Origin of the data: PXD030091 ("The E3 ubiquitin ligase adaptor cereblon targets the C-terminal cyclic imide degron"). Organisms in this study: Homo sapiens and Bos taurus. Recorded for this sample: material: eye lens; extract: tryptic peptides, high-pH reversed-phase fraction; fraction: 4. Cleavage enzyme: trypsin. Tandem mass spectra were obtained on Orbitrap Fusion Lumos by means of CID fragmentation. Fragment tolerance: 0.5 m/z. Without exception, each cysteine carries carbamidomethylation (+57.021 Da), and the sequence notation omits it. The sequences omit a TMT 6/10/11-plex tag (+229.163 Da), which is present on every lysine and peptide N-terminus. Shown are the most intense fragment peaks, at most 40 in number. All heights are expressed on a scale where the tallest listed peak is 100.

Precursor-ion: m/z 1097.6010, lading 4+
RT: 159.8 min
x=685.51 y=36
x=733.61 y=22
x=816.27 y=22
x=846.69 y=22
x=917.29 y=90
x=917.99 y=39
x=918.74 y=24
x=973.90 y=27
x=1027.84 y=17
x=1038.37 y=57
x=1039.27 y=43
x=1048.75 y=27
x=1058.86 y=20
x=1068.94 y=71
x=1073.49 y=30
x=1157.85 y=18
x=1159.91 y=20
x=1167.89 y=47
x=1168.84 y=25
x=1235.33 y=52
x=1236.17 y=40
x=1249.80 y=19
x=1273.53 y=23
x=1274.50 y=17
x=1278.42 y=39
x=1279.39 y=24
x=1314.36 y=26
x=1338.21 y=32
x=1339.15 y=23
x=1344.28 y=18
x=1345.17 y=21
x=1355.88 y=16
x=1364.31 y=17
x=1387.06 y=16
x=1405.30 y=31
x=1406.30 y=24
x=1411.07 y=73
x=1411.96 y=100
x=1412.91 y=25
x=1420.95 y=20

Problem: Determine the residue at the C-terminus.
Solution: K = lysine.

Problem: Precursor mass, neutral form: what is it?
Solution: Neutral mass: 4386.375 Da; formula: (m/z − 1.00728) × 4.

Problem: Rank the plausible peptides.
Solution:
1) QVLDNLTMEKSDLEMQYETLQEELMALKK (confidence 0.90)

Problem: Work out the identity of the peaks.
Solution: 685.51 b4; 733.61 y2; 816.27 b10(2+); 846.69 y3; 917.29 b12(2+); 917.99 y4; 973.90 b13(2+); 1027.84 y13(2+); 1038.37 b14(2+); 1048.75 y5; 1167.89 b16(2+); 1235.33 y25(3+); 1273.53 b9 or y26(3+); 1278.42 y17(2+); 1344.28 y28(3+); 1364.31 b19(2+); 1411.96 b20-H2O(2+); 1420.95 b20(2+)

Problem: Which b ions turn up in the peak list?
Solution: b4, b10, b12, b13, b14, b16, b19 and b20.

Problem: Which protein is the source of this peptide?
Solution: Keratin, type I cytoskeletal 9 (KRT9, P35527, Homo sapiens), residues 262 to 290.